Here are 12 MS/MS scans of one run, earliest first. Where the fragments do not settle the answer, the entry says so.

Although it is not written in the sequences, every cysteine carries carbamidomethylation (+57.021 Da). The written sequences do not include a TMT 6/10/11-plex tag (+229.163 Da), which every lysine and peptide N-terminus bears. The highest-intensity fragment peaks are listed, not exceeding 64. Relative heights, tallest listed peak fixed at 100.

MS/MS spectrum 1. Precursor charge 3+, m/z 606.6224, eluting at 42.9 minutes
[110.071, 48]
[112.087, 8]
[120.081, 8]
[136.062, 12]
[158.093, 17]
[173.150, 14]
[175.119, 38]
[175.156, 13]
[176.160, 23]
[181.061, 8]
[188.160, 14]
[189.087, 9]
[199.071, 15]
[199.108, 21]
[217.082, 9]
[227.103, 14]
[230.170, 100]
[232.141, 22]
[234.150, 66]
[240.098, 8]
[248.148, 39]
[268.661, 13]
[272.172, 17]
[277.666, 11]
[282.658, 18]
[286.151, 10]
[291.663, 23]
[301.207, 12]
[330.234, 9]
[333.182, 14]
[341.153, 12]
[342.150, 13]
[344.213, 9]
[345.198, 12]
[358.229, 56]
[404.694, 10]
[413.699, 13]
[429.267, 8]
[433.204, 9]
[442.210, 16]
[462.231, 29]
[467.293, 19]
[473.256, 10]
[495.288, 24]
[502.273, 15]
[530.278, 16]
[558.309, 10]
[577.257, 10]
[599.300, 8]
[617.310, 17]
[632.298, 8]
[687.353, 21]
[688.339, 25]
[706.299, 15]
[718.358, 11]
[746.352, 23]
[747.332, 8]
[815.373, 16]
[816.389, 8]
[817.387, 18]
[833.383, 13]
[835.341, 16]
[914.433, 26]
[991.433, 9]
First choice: NEGSESAPEGQ(deam)AQQR [probable]
Peaks accounted for:
112.087,imm(R-NH3)
158.093,y1-NH3
175.119,y1
230.170,tag ion
286.151,y2-NH3
344.213,b1
473.256,b2
502.273,y4
530.278,b3
599.300,b4-H2O
617.310,b4
688.339,y6
718.358,a5
746.352,b5
815.373,b6-H2O
817.387,y7
833.383,b6
914.433,y8

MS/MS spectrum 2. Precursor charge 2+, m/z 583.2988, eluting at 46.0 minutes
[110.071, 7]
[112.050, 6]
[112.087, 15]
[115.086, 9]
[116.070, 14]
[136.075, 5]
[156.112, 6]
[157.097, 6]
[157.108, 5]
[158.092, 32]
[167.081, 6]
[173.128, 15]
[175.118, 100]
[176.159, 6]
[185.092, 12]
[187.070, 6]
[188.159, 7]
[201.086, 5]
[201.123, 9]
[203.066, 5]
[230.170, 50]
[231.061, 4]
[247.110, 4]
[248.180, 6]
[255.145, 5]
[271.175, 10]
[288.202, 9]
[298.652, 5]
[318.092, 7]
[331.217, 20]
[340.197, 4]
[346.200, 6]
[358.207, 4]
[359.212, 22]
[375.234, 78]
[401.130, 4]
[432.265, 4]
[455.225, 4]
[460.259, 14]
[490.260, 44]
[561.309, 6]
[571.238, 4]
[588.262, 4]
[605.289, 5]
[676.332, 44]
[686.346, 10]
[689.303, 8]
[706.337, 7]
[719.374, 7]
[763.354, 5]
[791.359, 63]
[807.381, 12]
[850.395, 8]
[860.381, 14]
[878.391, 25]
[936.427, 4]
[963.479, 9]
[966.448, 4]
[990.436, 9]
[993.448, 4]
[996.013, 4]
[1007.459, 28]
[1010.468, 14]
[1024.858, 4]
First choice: ETTDDSLR [confident]
Peaks accounted for:
112.087,imm(R-NH3)
157.108,y1-H2O
158.092,y1-NH3
173.128,SL-CO internal
175.118,y1
201.123,SL internal
203.066,DS internal
230.170,tag ion
231.061,DD internal
271.175,y2-NH3
288.202,y2
318.092,DDS internal
331.217,a1
358.207,y3-NH3
359.212,b1
375.234,y3
432.265,a2
460.259,b2
490.260,y4
561.309,b3
588.262,y5-NH3
605.289,y5
676.332,b4
689.303,y6-NH3
706.337,y6
791.359,b5
807.381,y7
850.395,a6
860.381,b6-H2O
878.391,b6

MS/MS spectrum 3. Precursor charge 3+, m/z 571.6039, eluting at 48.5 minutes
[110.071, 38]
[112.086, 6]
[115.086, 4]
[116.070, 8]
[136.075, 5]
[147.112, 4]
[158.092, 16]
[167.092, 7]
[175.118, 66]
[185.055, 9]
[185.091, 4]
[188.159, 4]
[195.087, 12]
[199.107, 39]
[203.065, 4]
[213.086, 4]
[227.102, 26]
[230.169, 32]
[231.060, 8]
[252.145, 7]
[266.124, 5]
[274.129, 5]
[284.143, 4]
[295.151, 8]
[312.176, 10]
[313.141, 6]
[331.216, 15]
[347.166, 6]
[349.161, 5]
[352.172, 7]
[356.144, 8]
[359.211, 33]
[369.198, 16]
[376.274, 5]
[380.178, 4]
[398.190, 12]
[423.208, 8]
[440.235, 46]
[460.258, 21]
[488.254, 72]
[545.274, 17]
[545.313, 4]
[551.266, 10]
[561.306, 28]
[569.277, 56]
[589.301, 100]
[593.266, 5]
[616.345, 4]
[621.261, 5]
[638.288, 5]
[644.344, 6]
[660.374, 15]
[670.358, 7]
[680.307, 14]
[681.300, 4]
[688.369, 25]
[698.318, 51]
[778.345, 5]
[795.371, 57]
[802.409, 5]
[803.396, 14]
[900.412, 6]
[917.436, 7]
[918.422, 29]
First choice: EETVN(deam)DPEEAGHR [probable]
Peaks accounted for:
110.071,imm(H)
112.086,imm(R-NH3)
158.092,y1-NH3
167.092,GH-CO internal
175.118,y1
185.091,DP-CO internal
195.087,GH internal
199.107,PE-CO internal
203.065,N(deam)D-CO internal
213.086,DP internal
227.102,PE internal
230.169,tag ion
231.060,N(deam)D internal
266.124,AGH internal
295.151,y2-NH3
312.176,y2
331.216,a1
352.172,y3-NH3
356.144,PEE internal
359.211,b1
369.198,y3
398.190,y7(2+)
423.208,y4-NH3
440.235,y4
460.258,a2
488.254,b2
551.266,y5-H2O
561.306,a3
569.277,y5
589.301,b3
621.261,PEEAGH internal
660.374,a4
670.358,b4-H2O
680.307,y6-H2O
688.369,b4
698.318,y6
778.345,y7-NH3
795.371,y7
803.396,b5
900.412,b6-H2O
918.422,b6

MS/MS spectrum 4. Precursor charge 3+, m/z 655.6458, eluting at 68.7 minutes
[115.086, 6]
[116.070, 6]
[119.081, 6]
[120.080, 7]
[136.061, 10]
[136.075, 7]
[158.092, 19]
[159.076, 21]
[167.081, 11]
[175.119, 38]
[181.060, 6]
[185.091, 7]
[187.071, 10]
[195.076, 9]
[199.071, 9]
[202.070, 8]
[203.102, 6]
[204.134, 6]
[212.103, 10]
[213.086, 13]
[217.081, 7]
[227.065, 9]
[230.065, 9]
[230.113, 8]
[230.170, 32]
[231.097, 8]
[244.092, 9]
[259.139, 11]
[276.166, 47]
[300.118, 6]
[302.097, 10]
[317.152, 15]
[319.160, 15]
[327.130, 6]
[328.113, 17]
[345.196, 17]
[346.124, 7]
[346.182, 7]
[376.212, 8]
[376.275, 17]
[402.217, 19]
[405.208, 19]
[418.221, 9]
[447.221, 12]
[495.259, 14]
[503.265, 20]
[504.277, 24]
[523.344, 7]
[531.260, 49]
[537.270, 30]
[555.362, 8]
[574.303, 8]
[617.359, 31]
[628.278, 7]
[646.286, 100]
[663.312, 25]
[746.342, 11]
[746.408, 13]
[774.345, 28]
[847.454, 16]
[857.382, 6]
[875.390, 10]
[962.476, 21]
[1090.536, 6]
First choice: DGEDQTQDTELVETR [confident]
Peaks accounted for:
158.092,y1-NH3
159.076,GE-CO internal
175.119,y1
187.071,GE internal
199.071,DT-H2O internal
203.102,TE-CO internal
212.103,QT-H2O internal
213.086,TE-H2O internal
217.081,DT internal
230.113,QT internal
230.170,tag ion
231.097,TE internal
244.092,DQ internal
259.139,y2-NH3
276.166,y2
302.097,GED internal
328.113,DTE-H2O internal
345.196,b1
346.124,DTE internal
402.217,b2
405.208,y3
503.265,a3
504.277,y4
531.260,b3
617.359,y5
628.278,b4-H2O
646.286,b4
746.408,y6
774.345,b5
847.454,y7
857.382,b6-H2O
875.390,b6
962.476,y8
1090.536,y9

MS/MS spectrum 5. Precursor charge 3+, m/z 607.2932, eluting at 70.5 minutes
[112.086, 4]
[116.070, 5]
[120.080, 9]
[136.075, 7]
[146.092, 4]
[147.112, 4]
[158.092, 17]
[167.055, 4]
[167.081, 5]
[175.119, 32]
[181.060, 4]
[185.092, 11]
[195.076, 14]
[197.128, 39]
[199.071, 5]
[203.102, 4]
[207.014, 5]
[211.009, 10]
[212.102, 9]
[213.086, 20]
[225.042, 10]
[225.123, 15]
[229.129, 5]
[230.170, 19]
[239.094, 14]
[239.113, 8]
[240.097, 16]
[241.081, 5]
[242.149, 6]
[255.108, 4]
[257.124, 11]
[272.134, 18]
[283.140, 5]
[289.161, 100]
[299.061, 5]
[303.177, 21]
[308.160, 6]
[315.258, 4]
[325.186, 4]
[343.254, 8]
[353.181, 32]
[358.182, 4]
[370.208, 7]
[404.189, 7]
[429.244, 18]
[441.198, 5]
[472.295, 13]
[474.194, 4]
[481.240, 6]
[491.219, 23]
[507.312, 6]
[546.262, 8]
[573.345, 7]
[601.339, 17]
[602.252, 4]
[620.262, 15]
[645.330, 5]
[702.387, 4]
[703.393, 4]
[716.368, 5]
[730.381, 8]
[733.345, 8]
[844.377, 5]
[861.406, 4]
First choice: LEEEQ(deam)EDAVQDGAR isolated at M+1 [possible]; or LEEEQEDAVQDGAR isolated at M+2 [possible]
Either deamidation, or the instrument picked a heavier isotope.
Peaks accounted for, assuming the first:
112.086,imm(R-NH3)
158.092,y1-NH3
175.119,y1
229.129,y2-NH3
230.170,tag ion
303.177,y3
315.258,a1
343.254,b1
472.295,b2
546.262,y5
573.345,a3
601.339,b3
645.330,y6
702.387,a4
703.393,a4 isotope
716.368,y7
730.381,b4

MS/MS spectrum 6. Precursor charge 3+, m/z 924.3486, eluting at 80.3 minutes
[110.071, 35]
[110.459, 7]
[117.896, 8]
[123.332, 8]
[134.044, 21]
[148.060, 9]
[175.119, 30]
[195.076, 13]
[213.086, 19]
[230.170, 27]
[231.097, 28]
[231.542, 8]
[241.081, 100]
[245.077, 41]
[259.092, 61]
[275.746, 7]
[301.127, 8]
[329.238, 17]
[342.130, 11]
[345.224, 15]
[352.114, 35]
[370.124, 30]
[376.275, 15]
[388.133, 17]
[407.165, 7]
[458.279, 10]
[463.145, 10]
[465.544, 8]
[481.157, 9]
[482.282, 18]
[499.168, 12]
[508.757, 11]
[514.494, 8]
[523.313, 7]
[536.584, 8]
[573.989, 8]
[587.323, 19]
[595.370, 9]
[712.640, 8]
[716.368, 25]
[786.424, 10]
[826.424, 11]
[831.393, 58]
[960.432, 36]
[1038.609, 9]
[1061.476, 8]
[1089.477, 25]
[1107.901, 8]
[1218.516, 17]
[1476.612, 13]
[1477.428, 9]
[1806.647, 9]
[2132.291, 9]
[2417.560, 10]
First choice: VEEEDEEEEEEEEEEEEEED [confident]
Peaks accounted for:
134.044,y1
230.170,tag ion
245.077,y2-H2O
329.238,b1
370.124,EEE-H2O internal
388.133,EEE internal
458.279,b2
587.323,b3
716.368,b4
831.393,b5
960.432,b6
1061.476,a7
1089.477,b7
1218.516,b8
1476.612,b10

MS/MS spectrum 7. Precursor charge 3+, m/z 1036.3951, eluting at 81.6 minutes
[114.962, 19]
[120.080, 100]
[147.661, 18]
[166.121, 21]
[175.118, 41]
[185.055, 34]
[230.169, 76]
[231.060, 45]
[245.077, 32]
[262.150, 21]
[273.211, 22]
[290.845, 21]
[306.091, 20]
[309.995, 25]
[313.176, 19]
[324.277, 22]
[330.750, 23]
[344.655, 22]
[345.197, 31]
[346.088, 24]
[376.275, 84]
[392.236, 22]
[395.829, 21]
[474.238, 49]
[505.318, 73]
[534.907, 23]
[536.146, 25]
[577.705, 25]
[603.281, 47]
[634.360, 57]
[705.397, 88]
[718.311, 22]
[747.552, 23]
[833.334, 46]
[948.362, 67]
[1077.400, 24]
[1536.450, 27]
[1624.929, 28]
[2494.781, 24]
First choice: DEEDDDEDDDDDDFDDEEAEEK [confident]
Peaks accounted for:
120.080,imm(F)
230.169,tag ion
231.060,DD internal
245.077,ED internal
345.197,b1
346.088,DDD internal
376.275,y1
474.238,b2
505.318,y2
603.281,b3
634.360,y3
705.397,y4
718.311,b4
833.334,b5
948.362,b6
1077.400,b7

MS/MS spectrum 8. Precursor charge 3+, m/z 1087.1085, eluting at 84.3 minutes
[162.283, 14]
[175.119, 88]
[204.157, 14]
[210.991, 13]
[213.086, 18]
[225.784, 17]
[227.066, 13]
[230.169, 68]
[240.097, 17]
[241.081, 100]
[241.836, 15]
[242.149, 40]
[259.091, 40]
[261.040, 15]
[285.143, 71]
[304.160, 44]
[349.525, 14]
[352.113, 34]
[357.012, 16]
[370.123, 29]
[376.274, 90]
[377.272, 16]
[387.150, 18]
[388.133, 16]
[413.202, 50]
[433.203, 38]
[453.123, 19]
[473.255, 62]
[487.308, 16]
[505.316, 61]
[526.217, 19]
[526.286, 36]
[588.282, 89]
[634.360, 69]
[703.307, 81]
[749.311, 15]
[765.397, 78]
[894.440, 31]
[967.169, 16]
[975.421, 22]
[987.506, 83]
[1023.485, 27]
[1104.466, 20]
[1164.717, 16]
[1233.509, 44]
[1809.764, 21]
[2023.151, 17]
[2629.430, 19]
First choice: QDN(deam)DTGNEEQEEEEDDEEEMEEK [confident]
Peaks accounted for:
230.169,tag ion
370.123,EEE-H2O internal
376.274,y1
387.150,EEQ internal
388.133,EEE internal
473.255,b2
487.308,y2-H2O
505.316,y2
588.282,b3
634.360,y3
703.307,b4
765.397,y4
894.440,y5
975.421,b7
1023.485,y6
1104.466,b8
1233.509,b9

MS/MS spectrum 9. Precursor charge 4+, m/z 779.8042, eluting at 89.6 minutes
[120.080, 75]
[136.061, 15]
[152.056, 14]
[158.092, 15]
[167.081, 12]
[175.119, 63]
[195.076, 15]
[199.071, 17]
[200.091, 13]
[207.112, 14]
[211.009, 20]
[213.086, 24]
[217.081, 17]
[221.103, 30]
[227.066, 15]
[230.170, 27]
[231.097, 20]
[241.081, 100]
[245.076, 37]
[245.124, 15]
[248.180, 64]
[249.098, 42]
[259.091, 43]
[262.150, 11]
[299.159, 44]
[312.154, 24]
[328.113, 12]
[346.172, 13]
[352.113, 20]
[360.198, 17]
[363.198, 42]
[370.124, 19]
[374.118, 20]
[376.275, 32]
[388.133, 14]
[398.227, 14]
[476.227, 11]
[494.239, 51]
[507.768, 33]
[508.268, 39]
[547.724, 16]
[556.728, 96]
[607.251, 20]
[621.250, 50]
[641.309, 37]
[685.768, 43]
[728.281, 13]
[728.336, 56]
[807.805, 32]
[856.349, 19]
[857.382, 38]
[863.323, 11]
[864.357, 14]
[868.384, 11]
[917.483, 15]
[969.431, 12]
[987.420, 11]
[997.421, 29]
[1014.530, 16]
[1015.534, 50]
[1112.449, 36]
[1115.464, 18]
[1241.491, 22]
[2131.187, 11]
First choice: Q(-nh3)HCTEEDEEEDEEEEEESFMTSR [likely]
Peaks accounted for:
120.080,imm(F)
158.092,y1-NH3
175.119,y1
199.071,ES-H2O internal
213.086,TE-H2O internal
217.081,ES internal
227.066,ED-H2O internal
230.170,tag ion
231.097,TE internal
241.081,EE-H2O internal
245.076,ED internal
245.124,y2-NH3
259.091,EE internal
262.150,y2
312.154,y5-H2O(2+)
346.172,y3-NH3
363.198,y3
370.124,EEE-H2O internal
374.118,EED internal
388.133,EEE internal
476.227,y4-H2O
494.239,y4
547.724,b7-H2O(2+)
556.728,b7(2+)
621.250,b8(2+)
641.309,y5
685.768,b9(2+)
728.336,y6
807.805,b11(2+)
857.382,y7
863.323,b12-H2O(2+)
868.384,b5
969.431,a6
997.421,b6
1112.449,b7
1115.464,y9
1241.491,b8

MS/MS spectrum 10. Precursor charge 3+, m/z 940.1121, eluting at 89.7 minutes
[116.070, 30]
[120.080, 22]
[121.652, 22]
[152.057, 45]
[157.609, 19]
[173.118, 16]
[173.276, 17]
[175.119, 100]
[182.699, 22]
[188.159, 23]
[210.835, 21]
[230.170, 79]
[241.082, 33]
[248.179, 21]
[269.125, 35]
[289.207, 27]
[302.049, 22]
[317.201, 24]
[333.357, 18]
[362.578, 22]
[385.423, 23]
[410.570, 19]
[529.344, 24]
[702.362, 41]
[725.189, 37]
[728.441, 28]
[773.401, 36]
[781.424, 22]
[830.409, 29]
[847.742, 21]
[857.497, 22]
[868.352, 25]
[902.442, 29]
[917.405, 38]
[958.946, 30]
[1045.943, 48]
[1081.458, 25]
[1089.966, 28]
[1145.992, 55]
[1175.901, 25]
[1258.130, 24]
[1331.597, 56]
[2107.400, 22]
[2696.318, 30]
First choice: SQQEAEEEEREEEEEAQIIQR [probable]
Peaks accounted for:
175.119,y1
230.170,tag ion
289.207,a1
317.201,b1
529.344,y4
702.362,b4
728.441,y6
773.401,b5
902.442,b6
958.946,y15(2+)
1045.943,b15(2+)
1081.458,b16(2+)

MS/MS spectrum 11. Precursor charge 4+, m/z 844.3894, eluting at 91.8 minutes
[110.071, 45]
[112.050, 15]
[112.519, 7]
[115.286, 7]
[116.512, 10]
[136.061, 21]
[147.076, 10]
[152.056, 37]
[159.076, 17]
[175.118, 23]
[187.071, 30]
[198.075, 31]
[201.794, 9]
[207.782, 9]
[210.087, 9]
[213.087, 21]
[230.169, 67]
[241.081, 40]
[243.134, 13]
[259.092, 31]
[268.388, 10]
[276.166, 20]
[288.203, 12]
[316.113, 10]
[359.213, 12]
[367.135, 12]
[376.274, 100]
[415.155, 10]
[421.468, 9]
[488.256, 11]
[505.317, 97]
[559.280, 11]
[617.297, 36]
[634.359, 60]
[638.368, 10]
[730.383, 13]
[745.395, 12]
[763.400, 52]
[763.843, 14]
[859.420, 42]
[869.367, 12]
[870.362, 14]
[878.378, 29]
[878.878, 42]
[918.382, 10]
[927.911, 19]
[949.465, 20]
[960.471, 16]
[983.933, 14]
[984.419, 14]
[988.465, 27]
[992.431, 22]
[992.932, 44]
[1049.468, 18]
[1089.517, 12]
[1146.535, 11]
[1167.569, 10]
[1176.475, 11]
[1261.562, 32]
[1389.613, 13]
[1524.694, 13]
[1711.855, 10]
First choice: EEELEETGN(deam)QHNDVEIEEAGEEEEK [probable]
Peaks accounted for:
110.071,imm(H)
159.076,TG internal
187.071,GE internal
230.169,tag ion
241.081,EE-H2O internal
243.134,EL internal
259.092,EE internal
316.113,GEE internal
359.213,b1
367.135,HND internal
376.274,y1
488.256,b2
505.317,y2
617.297,b3
634.359,y3
730.383,b4
745.395,y4-H2O
763.400,y4
763.843,b11(2+)
859.420,b5
869.367,b13-H2O(2+)
878.378,b13(2+)
878.878,b13(2+) isotope
927.911,b14(2+)
949.465,y6
960.471,a6
988.465,b6
992.431,b15(2+)
992.932,b15(2+) isotope
1089.517,b7
1146.535,b8
1261.562,b9
1389.613,b10

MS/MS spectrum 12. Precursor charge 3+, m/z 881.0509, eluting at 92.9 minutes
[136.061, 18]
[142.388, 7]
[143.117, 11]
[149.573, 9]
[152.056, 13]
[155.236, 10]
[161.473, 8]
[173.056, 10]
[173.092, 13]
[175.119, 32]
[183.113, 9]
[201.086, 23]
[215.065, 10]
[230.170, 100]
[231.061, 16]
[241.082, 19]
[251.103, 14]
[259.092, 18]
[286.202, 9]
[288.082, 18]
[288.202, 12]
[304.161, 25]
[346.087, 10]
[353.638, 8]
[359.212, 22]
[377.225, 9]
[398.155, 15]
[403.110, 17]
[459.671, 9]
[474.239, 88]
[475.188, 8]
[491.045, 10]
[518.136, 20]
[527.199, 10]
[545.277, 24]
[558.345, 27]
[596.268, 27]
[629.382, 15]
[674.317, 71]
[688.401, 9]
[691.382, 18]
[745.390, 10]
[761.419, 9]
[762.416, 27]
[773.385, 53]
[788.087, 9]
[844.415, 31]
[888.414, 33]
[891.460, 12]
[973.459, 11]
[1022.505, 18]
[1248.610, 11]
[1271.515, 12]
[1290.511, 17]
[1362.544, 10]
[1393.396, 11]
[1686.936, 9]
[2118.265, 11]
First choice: EN(deam)AEVDGDDDAEEMEAKAED [confident]
Peaks accounted for:
230.170,tag ion
288.082,DGD internal
346.087,DDD internal
359.212,b1
403.110,DGDD internal
474.239,b2
545.277,b3
558.345,EAK internal
629.382,EAKA internal
674.317,b4
691.382,y4
745.390,y5-NH3
762.416,y5
773.385,b5
888.414,b6
891.460,y6
1022.505,y7
1290.511,b10

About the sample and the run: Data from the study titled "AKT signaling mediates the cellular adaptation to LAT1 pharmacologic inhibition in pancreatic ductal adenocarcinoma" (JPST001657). Sample species: Homo sapiens. The study asks how pancreatic cancer cells adapt to pharmacologic inhibition of the amino acid transporter LAT1. MIA PaCa-2 cells were treated with the LAT1 inhibitor JPH203, and a second experiment combined it with the AKT inhibitor MK-2206. Each experiment is one TMT-multiplexed set: the phosphoproteomics set was enriched by IMAC and run as several fractions, and the combination set was run as two runs. The sample: strain: MIA PaCa-2; material: cells. Proteolysis: trypsin. MS instrument: Q Exactive.